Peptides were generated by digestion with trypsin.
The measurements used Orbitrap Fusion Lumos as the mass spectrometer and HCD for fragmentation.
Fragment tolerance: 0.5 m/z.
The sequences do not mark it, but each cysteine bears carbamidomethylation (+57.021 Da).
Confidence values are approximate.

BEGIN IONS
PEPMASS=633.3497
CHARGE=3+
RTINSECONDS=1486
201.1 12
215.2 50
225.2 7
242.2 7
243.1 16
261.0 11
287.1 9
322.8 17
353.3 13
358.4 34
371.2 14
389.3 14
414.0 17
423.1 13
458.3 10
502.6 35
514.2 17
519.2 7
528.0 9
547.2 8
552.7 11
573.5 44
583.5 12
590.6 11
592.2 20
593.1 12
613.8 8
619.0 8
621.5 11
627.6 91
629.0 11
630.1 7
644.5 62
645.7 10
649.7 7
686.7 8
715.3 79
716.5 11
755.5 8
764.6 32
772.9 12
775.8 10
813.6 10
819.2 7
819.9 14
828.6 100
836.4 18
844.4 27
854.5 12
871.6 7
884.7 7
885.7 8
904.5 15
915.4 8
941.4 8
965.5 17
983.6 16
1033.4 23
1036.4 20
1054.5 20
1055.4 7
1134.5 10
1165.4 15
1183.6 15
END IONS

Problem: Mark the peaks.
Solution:
215.2: a2
225.2: b2-H2O
243.1: b2
261.0: y3
322.8: y7(2+)
353.3: b3-H2O
358.4: y8(2+)
371.2: b3
389.3: y4
423.1: y9(2+)
458.3: y10(2+)
502.6: y5
528.0: b9(2+)
573.5: y6
583.5: b10-H2O(2+)
590.6: y17(3+)
592.2: b10(2+)
619.0: b11-H2O(2+)
627.6: prec-H2O(3+)
644.5: y7
715.3: y8
716.5: y8 iso1
755.5: b14(2+) or y15-H2O(2+)
764.6: y15(2+)
828.6: y16(2+)
844.4: y9
854.5: b7
915.4: y10
965.5: b8-H2O
983.6: b8
1054.5: b9
1055.4: b9 iso1
1183.6: b10

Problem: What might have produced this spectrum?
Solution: EIQVRLDEAEAAALKGGK
How sure: 0.99
Competing matches: none

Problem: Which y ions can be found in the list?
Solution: y3, y4, y5, y6, y7, y8, y9, y10, y15, y16 and y17.

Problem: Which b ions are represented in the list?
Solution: b2, b3, b7, b8, b9 and b10.

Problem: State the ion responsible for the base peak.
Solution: At m/z 828.6 the ion is y16(2+), which denotes the last 16 residues (QVRLDEAEAAALKGGK), charge 2+.